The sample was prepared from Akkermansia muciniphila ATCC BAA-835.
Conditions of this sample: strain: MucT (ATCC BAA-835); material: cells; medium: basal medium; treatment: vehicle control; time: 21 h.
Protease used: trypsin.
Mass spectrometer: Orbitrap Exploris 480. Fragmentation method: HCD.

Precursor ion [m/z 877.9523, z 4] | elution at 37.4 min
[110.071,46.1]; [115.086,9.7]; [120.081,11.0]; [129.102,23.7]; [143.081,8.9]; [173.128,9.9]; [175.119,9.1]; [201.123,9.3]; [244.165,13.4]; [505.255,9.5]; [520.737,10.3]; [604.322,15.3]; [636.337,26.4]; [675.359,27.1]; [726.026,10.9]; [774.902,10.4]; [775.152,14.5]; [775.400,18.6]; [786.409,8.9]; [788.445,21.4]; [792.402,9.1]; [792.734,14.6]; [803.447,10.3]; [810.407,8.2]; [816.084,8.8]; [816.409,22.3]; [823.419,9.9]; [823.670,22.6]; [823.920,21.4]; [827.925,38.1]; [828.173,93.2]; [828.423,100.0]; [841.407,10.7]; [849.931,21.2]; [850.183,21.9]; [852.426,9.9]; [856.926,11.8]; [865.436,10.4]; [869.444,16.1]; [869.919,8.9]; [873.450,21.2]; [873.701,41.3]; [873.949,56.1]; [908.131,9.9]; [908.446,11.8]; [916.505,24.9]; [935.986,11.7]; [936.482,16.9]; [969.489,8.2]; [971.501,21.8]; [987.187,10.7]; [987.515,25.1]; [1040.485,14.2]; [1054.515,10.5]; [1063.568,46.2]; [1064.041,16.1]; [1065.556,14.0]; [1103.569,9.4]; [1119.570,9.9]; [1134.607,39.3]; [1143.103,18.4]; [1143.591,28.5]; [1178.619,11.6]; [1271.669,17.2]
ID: LSPDHGTAFNLAGTGKANPSSTIHAFQLAVQMAR
Assignment confidence: 99%
Runners-up: none in contention
Modified residues: none | Precursor mass error: +3.4 ppm | Intensity explained: 70% | Backbone bonds with an ion: 17 of 33 | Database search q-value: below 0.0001 | Source protein: 4-hydroxythreonine-4-phosphate dehydrogenase (Amuc_1477, B2UL26) | Protein positions: 254-287 | Residues the ladder does not order: L1-S2, P3-H5, G6-N10, G13-T14, G15-K16, N18-I23, Q31-A33
Annotated peaks: 175.119 -> y1, 505.255 -> y4, 604.322 -> y5, 675.359 -> y6, 788.445 -> y7, 916.505 -> y8, 1063.568 -> y9, 1134.607 -> y10, 1271.669 -> y11, 636.337 -> y11++, 935.986 -> y17++, 971.501 -> y18++, 1064.041 -> y20++, 1143.103 -> y22++, 1178.619 -> y23++, 987.187 -> y29+++, 1103.569 -> y32+++, 827.925 -> y32++++, 201.123 -> b2, 1040.485 -> b10, 520.737 -> b10++, 1119.570 -> b23++, 792.402 -> b24+++, 816.084 -> b25+++, 775.400 -> b16-H2O++, 1054.515 -> b22-NH3++, 173.128 -> a2, 873.450 -> parent-H2O++++, 873.701 -> parent-NH3++++, 110.071 -> imm. H, 120.081 -> imm. F, 792.734 -> b24+++ 13C, 828.173 -> y32++++ 13C, 828.423 -> y32++++ 13C2, 873.949 -> parent-NH3++++ 13C, 936.482 -> y17++ 13C, 987.515 -> y29+++ 13C